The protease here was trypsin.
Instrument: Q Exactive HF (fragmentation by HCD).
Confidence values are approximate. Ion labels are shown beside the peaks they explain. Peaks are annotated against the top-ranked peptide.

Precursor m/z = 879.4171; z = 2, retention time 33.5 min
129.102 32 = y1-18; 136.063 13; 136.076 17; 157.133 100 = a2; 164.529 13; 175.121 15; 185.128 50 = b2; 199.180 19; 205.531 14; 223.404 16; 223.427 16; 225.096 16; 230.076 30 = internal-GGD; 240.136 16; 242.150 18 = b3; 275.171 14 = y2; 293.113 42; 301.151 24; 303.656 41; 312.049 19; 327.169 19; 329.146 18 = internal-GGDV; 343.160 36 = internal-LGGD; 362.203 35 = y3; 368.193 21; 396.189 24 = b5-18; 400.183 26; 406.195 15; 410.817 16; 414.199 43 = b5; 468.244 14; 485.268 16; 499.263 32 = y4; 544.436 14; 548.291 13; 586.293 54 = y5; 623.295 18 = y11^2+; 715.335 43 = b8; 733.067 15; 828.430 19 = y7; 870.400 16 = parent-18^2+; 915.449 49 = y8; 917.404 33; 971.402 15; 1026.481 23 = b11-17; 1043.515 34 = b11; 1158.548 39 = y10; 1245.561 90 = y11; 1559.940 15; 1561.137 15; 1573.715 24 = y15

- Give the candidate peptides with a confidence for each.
  ALGGDVSDQSLESHSQK
P(correct): 99%
Lower-ranked matches: none

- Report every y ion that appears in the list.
  y2, y3, y4, y5, y7, y8, y10, y11 and y15.

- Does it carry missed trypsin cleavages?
  Missed cleavages: none.

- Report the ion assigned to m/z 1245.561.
  The peak at m/z 1245.561 is y11: the last 11 residues (SDQSLESHSQK), charge 1+.